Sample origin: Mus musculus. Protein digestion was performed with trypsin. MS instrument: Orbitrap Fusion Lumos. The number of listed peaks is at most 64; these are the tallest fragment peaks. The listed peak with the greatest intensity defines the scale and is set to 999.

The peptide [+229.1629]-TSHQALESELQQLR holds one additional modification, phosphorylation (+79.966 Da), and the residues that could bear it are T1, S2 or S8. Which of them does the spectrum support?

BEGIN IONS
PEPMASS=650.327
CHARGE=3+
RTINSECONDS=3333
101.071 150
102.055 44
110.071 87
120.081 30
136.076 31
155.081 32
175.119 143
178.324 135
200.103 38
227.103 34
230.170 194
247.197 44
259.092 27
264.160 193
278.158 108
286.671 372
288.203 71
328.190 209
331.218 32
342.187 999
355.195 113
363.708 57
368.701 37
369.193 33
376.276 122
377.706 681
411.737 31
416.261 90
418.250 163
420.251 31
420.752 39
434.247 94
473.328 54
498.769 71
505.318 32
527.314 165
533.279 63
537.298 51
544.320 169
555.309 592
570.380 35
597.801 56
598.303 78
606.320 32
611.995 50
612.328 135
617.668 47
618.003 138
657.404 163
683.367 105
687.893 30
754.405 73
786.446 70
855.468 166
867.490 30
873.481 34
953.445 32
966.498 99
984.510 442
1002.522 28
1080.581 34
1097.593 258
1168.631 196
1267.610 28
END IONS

Agreement with b4²⁺ at 342.187, b5²⁺ at 377.706 and b3 at 555.309 is found for S8 but not for S2. With the modification on S8 there is a fit to b4²⁺ at 342.187, b5²⁺ at 377.706 and b3 at 555.309; with it on T1 there is not. Site: S8. Peptide: [+229.1629]-TSHQALES[+79.9663]ELQQLR.

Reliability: very strong, 99%
Explained peaks: 175.119 -> y1, 288.203 -> y2, 416.261 -> y3, 544.320 -> y4, 657.404 -> y5, 786.446 -> y6, 953.445 -> y7, 331.218 -> b1, 418.250 -> b2, 555.309 -> b3, 278.158 -> b3²⁺, 683.367 -> b4, 342.187 -> b4²⁺, 754.405 -> b5, 377.706 -> b5²⁺, 867.490 -> b6, 434.247 -> b6²⁺, 498.769 -> b7²⁺, 855.468 -> y7-H3PO4, 984.510 -> y8-H3PO4, 1097.593 -> y9-H3PO4, 1168.631 -> y10-H3PO4, 537.298 -> b3-H2O, 368.701 -> b5-H2O²⁺, 369.193 -> b5-NH3²⁺, 533.279 -> b8-H3PO4²⁺, 597.801 -> b9-H3PO4²⁺, 527.314 -> a3, 617.668 -> parent-H3PO4³⁺, 200.103 -> int(QA), 101.071 -> imm. Q, 102.055 -> imm. E, 110.071 -> imm. H, 230.170 -> intact tag, 598.303 -> b9-H3PO4²⁺ isotope